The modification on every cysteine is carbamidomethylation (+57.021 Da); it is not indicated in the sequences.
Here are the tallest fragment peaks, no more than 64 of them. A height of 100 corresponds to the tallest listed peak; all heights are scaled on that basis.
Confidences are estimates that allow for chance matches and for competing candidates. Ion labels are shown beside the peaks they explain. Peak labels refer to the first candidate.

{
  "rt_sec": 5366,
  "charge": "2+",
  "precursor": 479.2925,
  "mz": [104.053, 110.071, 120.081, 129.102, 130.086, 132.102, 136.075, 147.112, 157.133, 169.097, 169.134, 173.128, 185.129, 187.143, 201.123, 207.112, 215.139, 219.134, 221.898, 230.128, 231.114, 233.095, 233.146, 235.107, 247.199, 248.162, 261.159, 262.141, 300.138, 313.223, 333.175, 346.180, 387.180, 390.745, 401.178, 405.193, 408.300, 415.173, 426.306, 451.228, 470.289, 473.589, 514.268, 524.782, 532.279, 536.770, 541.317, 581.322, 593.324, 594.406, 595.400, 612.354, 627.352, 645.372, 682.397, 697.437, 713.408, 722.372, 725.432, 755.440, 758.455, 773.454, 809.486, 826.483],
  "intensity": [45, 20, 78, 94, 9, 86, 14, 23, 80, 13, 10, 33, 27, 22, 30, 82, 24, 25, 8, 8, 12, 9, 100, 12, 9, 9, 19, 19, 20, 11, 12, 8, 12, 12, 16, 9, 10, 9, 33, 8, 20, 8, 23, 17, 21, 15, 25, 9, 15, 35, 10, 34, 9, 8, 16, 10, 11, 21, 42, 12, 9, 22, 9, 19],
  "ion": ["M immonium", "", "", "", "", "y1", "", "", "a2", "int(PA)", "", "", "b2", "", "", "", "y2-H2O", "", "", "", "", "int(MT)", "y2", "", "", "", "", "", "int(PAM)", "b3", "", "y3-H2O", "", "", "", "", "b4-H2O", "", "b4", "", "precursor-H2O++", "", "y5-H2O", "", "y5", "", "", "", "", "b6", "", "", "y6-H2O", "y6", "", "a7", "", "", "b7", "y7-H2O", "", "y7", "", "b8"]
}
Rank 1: ALKIPAMTI, probability 99%
PTMs: none; Chemical formula: C44H80N10O11S; Calculated mass: 956.5729 Da; Mass error: -2.5 ppm; Intensity explained: 46%; Backbone bonds with an ion: 6 of 8; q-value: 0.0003; Residues the ladder does not order: A1-L2, P5-A6

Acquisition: Material from Cricetulus griseus was analysed. Experimental condition: strain: CHO-K1 (monoclonal antibody producing); material: cells; medium: SFM-II; treatment: 37 °C (no shift). Enzyme: trypsin. Measured on Orbitrap Eclipse (HCD).